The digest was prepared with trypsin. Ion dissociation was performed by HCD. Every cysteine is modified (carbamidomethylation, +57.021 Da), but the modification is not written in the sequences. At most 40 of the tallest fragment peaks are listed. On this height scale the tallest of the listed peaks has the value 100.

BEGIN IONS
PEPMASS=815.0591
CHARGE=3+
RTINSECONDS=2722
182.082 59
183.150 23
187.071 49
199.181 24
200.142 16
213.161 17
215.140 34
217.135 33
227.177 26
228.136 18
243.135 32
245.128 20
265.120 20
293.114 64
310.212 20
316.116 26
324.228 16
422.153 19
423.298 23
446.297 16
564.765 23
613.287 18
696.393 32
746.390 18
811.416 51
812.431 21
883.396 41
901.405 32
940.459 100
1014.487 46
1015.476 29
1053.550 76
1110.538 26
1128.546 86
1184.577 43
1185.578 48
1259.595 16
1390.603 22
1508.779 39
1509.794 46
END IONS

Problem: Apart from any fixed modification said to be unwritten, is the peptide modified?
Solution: No modification to report.

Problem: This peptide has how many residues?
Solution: Residue count: 21.

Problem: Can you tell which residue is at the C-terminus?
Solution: Lysine [K].

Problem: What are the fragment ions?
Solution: 446.30 [y4]; 696.39 [y6]; 811.42 [y7]; 940.46 [y8]; 1053.55 [y9]; 1184.58 [y10]; 293.11 [b2]; 901.41 [b8]; 1014.49 [b9]; 1128.55 [b10]; 564.77 [b10^2]; 1259.60 [b11]; 1390.60 [b12]; 215.14 [y4-17^2]; 883.40 [b8-18]; 1110.54 [b10-18]; 265.12 [a2]; 213.16 [internal-VL]; 228.14 [internal-LN]; 243.14 [internal-LE]; 1185.58 [y10 M+1]

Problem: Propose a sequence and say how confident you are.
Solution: EYGSHIDVLNMMLEDYSSVLK
Certainty: almost certain

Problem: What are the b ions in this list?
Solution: b2, b8, b9, b10, b11 and b12.